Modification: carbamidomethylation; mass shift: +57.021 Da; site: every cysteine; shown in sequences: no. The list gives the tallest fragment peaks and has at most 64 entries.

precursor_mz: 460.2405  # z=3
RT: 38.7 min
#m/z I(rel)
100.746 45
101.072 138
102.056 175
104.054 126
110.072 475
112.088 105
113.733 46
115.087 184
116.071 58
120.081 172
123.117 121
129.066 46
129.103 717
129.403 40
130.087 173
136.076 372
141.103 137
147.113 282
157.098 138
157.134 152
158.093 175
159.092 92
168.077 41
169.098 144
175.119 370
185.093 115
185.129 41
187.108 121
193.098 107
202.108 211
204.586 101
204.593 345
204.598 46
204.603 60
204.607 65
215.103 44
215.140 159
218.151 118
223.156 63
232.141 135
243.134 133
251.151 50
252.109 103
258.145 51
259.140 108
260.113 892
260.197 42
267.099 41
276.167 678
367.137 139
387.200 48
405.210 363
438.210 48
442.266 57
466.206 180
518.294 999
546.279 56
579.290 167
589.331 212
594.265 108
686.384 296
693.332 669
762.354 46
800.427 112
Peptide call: VDNHLNPAIETR 99%
Formula: C58H95N19O20
Precursor mass error: -0.3 ppm
Explained intensity: 55%
Backbone bonds with an ion: 9 of 11
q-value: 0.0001
Explained peaks:
518.294 → y(4)
276.167 → y(2)
693.332 → b(6)
110.072 → imm H
175.119 → y(1)
405.210 → y(3)
686.384 → y(6)
589.331 → y(5)
466.206 → b(4)
102.056 → imm E
158.093 → y(1)-NH3
579.290 → b(5)
215.140 → IE-CO internal
157.134 → AI-CO internal
169.098 → PA internal
367.137 → DNH internal
141.103 → PA-CO internal
243.134 → IE internal
187.108 → a(2)
800.427 → y(7)
259.140 → y(2)-NH3
112.088 → imm R-NH3
252.109 → NH internal
223.156 → HL-CO internal
251.151 → HL internal
387.200 → y(3)-H2O
438.210 → a(4)
215.103 → b(2)
185.129 → AI internal

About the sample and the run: The proteins were cleaved with trypsin. Instrument: Q Exactive.